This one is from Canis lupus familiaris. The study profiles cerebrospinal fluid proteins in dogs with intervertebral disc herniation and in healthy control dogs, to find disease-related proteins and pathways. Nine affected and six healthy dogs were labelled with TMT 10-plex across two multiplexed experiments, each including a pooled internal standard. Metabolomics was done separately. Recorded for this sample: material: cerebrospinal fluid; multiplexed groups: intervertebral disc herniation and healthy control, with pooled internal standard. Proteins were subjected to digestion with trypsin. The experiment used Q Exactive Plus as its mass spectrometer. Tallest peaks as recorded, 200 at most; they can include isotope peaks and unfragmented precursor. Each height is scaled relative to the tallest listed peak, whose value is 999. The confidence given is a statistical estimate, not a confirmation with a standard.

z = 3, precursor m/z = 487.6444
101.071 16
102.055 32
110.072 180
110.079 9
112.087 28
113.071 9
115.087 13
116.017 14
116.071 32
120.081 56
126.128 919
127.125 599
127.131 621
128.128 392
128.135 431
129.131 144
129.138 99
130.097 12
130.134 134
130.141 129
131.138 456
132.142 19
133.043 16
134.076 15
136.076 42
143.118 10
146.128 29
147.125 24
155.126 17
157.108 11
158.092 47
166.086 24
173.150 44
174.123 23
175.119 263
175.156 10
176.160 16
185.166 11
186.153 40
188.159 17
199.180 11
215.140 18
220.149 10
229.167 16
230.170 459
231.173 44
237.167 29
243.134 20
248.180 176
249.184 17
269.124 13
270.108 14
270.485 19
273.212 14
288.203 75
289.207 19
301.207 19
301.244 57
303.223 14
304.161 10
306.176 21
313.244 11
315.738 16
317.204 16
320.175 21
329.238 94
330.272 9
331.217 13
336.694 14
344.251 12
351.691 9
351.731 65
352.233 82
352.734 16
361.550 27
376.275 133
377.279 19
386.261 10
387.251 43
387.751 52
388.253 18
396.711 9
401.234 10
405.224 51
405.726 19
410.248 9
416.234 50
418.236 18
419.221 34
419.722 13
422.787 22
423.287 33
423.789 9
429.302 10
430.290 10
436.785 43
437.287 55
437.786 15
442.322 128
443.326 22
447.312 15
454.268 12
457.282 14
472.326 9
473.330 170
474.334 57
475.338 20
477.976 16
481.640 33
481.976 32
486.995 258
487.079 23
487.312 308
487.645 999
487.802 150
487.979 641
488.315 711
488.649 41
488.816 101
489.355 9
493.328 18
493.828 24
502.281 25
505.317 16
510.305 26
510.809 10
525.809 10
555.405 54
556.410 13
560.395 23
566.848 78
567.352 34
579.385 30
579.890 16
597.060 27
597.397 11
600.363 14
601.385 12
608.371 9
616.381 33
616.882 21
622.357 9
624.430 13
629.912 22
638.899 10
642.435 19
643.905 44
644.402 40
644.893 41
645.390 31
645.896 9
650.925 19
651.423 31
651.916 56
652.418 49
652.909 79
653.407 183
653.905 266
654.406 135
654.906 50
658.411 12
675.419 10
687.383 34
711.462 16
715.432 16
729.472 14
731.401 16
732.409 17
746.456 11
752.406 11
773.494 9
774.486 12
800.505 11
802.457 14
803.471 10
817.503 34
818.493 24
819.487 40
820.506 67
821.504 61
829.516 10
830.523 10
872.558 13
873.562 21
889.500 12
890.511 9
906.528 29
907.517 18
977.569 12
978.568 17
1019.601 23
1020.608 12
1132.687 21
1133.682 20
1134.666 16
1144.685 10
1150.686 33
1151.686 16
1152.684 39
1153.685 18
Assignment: (+229.16)-VLLSSAK(+229.16)ER
Chance of being right: 99%
Runners-up: none close
Chemical formula: C59[13C]8H119N15[15N]2O18; Theoretical neutral mass: 1459.9128 Da; Mass error: -1.0 ppm; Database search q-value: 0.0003; Precursor neutral mass: 1459.911 Da; Residues whose order the peaks leave open: none
Peaks accounted for:
| m/z | ion |
|---|---|
| 175.119 | y1 |
| 304.161 | y2 |
| 331.217 | y3 2+ |
| 819.487 | y5 |
| 410.248 | y5 2+ |
| 906.528 | y6 |
| 1019.601 | y7 |
| 510.305 | y7 2+ |
| 1132.687 | y8 |
| 566.848 | y8 2+ |
| 329.238 | b1 |
| 442.322 | b2 |
| 555.405 | b3 |
| 642.435 | b4 |
| 729.472 | b5 |
| 800.505 | b6 |
| 579.385 | b7 2+ |
| 643.905 | b8 2+ |
| 157.108 | y1-H2O |
| 158.092 | y1-NH3 |
| 715.432 | y4-NH3 |
| 802.457 | y5-NH3 |
| 889.500 | y6-NH3 |
| 624.430 | b4-H2O |
| 711.462 | b5-H2O |
| 301.244 | a1 |
| 481.640 | parent-H2O 3+ |
| 487.645 | parent 3+ |
| 102.055 | imm(E) |
| 112.087 | imm(R-NH3) |
| 230.170 | tag ion |
| 126.128 | reporter ion |
| 127.125 | reporter ion |
| 127.131 | reporter ion |
| 128.128 | reporter ion |
| 128.135 | reporter ion |
| 129.131 | reporter ion |
| 129.138 | reporter ion |
| 130.134 | reporter ion |
| 130.141 | reporter ion |
| 131.138 | reporter ion |
| 132.142 | reporter ion isotope |
| 231.173 | tag ion isotope |
| 443.326 | b2 isotope |
| 481.976 | parent-H2O 3+ isotope |
| 487.979 | parent 3+ isotope |
| 488.315 | parent 3+ 2nd isotope |
| 488.649 | parent 3+ 3rd isotope |
| 510.809 | y7 2+ isotope |
| 556.410 | b3 isotope |
| 567.352 | y8 2+ isotope |
| 579.890 | b7 2+ isotope |
| 644.402 | b8 2+ isotope |
| 890.511 | y6-NH3 isotope |
| 1020.608 | y7 isotope |
| 1133.682 | y8 isotope |